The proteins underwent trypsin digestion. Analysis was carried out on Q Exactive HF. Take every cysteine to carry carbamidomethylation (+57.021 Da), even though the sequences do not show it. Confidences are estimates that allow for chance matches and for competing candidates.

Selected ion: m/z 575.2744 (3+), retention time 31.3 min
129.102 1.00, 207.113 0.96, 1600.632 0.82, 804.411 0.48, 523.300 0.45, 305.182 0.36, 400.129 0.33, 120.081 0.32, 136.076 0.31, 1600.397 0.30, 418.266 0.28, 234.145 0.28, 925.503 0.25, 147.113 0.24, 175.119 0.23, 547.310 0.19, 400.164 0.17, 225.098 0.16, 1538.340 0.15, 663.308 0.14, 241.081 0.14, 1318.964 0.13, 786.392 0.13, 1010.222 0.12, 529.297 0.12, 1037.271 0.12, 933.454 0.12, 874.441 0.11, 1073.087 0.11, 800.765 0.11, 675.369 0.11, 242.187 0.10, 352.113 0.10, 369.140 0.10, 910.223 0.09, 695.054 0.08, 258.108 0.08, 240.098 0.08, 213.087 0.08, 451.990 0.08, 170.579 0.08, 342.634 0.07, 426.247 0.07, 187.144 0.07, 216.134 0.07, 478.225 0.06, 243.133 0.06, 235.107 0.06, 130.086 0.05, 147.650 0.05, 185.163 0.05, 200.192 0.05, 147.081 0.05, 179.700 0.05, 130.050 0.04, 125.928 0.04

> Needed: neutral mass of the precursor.
Applying (m/z − 1.00728) × 3 yields 1722.801 Da.

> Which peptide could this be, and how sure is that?
SFKDGQQEEQELASK
Probability correct: 99%

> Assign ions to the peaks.
y1-H2O: 129.10
a2: 207.11
y7: 804.41
y3: 305.18
immonium F: 120.08
y4: 418.27
y2: 234.15
y1: 147.11
y5: 547.31
b6: 663.31
y7-H2O: 786.39
y5-H2O: 529.30
y8: 933.45
y6: 675.37
y2-H2O: 216.13
b4: 478.23
b2: 235.11
y1-NH3: 130.09

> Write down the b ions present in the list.
b2, b4 and b6.

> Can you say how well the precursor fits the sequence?
The error is -2.7 ppm, given a calculated m/z of 575.2760.

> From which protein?
PUR-alpha-like protein (PUR-alpha, Q9NGC4), residues 9 to 23.